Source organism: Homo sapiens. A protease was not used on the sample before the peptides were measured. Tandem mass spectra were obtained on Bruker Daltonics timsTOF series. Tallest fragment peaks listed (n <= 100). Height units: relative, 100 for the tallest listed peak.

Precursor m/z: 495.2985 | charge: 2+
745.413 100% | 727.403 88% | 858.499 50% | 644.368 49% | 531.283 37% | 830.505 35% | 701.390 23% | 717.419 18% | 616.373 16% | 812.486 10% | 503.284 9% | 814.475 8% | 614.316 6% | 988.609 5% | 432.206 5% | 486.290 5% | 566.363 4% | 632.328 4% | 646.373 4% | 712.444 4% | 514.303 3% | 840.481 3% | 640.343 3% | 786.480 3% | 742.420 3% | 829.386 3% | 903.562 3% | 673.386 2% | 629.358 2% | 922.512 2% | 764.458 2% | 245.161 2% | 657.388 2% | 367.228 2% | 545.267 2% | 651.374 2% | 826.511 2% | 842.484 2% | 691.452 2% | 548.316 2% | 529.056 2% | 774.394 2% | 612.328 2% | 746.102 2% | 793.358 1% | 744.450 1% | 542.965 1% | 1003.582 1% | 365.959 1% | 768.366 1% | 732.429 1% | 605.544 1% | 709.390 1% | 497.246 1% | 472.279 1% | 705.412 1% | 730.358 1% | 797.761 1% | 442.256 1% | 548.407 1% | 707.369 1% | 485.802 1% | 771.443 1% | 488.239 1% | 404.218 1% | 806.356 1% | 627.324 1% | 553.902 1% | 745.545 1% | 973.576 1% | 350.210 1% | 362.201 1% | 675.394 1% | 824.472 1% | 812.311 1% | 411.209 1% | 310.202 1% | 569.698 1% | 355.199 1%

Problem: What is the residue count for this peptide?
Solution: 9 residues long.

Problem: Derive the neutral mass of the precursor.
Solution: 988.582 Da, calculated as (m/z − 1.00728) × 2.

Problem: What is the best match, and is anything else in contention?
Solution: TRSSVLTLI (0.99)

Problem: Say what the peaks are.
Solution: a4 at 404.218, b4 at 432.206, prec-18^2 at 486.290, a5 at 503.284, b5 at 531.283, a6 at 616.373, b6 at 644.368, a7 at 717.419, b7-18 at 727.403, y7 at 732.429, b7 at 745.413, a8 at 830.505, b8-18 at 840.481, b8 at 858.499

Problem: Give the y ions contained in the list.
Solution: y7.

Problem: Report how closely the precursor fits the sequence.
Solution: From the calculated m/z, 495.3031, an error of -9.3 ppm follows.

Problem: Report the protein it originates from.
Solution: Sialic acid-binding Ig-like lectin 7 (SIGLEC7, Q9Y286), residues 197 to 205 (shared; other genes: 1).

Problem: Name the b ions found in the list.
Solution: b4, b5, b6, b7 and b8.